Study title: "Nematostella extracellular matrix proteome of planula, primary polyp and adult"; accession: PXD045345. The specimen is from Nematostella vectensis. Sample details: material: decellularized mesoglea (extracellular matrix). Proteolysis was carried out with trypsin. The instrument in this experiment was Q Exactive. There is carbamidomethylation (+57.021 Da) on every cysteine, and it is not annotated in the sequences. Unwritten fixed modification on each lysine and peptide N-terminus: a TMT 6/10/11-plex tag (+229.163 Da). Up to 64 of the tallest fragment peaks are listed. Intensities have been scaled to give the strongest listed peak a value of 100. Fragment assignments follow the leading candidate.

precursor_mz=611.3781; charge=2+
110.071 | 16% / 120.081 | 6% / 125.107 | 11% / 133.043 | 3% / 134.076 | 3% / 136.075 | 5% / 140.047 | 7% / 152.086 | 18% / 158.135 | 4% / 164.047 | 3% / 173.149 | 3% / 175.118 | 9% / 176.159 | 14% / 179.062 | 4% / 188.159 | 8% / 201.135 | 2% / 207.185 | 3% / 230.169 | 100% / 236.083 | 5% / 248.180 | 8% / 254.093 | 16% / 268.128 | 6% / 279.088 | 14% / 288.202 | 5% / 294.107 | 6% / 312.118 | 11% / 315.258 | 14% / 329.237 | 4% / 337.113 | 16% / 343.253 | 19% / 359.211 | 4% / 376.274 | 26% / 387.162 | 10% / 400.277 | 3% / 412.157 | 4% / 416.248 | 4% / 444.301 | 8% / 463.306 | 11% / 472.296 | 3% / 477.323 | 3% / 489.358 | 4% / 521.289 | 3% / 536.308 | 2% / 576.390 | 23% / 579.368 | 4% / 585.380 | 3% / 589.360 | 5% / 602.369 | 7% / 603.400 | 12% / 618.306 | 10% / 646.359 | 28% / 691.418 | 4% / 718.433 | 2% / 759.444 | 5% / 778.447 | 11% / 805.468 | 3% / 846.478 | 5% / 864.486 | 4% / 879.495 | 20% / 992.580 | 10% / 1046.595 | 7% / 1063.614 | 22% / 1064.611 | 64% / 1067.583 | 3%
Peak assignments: 376.274 = y1, 463.306 = y2, 576.390 = y3, 691.418 = y4, 778.447 = y5, 879.495 = y6, 343.253 = b1, 444.301 = b2, 646.359 = b4, 759.444 = b5, 846.478 = b6, 315.258 = a1, 602.369 = parent-H2O 2+, 230.169 = tag ion
Interpretation: LTSDLSK
Est. probability: 99%
Runners-up: none close
Elemental formula: C48[13C]8H98N10[15N]2O17 | Theoretical neutral mass: 1220.7382 Da | Bonds covered: 6 of 6 | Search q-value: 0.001 | Protein match: SEC7 domain-containing protein (NEMVEDRAFT_v1g102625, A7S350)